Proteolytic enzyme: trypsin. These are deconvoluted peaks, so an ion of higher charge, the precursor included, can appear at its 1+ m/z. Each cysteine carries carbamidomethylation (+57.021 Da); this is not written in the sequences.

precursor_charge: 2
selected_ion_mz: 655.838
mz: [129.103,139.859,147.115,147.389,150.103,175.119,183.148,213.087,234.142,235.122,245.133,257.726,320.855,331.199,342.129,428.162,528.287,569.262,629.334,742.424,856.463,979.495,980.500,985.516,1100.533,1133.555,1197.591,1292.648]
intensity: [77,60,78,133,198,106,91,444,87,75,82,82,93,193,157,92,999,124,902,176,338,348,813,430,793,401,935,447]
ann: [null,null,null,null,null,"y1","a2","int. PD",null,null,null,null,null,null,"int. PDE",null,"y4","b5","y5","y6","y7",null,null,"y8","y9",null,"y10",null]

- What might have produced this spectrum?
  1) IPDENLTPQQR, 0.99